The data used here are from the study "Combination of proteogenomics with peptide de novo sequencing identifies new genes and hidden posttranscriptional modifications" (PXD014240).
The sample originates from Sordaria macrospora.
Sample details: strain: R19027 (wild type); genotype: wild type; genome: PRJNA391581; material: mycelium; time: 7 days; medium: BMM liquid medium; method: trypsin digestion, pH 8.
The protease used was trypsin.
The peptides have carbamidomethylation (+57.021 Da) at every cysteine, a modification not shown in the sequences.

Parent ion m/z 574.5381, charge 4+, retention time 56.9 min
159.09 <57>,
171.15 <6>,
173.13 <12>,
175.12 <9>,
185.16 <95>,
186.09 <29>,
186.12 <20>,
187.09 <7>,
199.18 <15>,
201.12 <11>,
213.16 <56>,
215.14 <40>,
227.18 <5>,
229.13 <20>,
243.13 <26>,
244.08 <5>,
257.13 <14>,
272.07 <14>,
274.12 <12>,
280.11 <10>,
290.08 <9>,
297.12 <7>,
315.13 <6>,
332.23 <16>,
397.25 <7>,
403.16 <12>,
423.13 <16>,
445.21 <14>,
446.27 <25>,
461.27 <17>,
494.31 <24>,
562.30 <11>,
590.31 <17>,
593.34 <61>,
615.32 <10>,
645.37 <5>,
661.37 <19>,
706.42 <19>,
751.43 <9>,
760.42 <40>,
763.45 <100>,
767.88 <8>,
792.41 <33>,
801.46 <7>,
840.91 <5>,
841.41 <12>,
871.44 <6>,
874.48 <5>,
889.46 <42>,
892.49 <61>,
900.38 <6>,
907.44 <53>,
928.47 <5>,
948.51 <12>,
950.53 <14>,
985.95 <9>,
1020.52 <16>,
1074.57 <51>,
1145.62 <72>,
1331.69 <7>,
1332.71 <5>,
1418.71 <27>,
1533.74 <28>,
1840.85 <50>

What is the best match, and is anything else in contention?
VLLECFDSWAGKEGLEEGKK, confident

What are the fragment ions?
{"a2": 185.16, "y11": 1145.62, "b2": 213.16, "y10": 1074.57, "y16": 1840.85, "y8": 889.46, "y7": 760.42, "y14": 1533.74, "y13": 1418.71, "y5": 590.31, "y4": 461.27, "y3": 332.23, "int CFD": 423.13, "int LEC": 403.16, "b5": 615.32, "y12": 1331.69, "y8-H2O": 871.44, "y15 2+": 840.91}